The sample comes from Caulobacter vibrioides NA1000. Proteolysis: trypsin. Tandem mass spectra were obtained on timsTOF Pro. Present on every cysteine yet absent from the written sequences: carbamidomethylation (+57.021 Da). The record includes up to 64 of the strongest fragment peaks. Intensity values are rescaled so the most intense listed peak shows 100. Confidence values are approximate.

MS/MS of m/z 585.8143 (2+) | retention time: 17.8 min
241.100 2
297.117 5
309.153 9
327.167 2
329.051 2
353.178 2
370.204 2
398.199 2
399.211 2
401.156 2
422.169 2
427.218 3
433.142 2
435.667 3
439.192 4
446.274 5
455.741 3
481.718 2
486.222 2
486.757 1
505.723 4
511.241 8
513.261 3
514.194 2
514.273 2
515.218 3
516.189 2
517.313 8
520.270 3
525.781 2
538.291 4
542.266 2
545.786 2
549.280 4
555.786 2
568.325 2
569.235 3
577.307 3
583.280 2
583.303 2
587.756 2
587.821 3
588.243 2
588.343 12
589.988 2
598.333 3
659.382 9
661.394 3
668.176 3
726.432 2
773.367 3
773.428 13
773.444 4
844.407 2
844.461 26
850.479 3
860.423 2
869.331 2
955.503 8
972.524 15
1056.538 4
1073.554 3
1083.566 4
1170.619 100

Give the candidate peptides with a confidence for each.
- PTQANAAAGITR	very strong

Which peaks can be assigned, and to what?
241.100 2 ?
297.117 5 ?
309.153 9 b3-H2O+
327.167 2 b3+
329.051 2 ?
353.178 2 ?
370.204 2 ?
398.199 2 b4+
399.211 2 ?
401.156 2 ?
422.169 2 ?
427.218 3 ?
433.142 2 ?
435.667 3 ?
439.192 4 ?
446.274 5 y4+
455.741 3 ?
481.718 2 ?
486.222 2 ?
486.757 1 y10++
505.723 4 ?
511.241 8 ?
513.261 3 ?
514.194 2 ?
514.273 2 ?
515.218 3 ?
516.189 2 ?
517.313 8 y5+
520.270 3 ?
525.781 2 ?
538.291 4 ?
542.266 2 ?
545.786 2 ?
549.280 4 ?
555.786 2 ?
568.325 2 ?
569.235 3 ?
577.307 3 precursor-NH3++
583.280 2 b6+
583.303 2 ?
587.756 2 ?
587.821 3 ?
588.243 2 ?
588.343 12 y6+
589.988 2 ?
598.333 3 ?
659.382 9 y7+
661.394 3 ?
668.176 3 ?
726.432 2 ?
773.367 3 ?
773.428 13 y8+
773.444 4 ?
844.407 2 ?
844.461 26 y9+
850.479 3 ?
860.423 2 ?
869.331 2 ?
955.503 8 y10-NH3+
972.524 15 y10+
1056.538 4 y11-NH3+
1073.554 3 y11+
1083.566 4 ?
1170.619 100 precursor+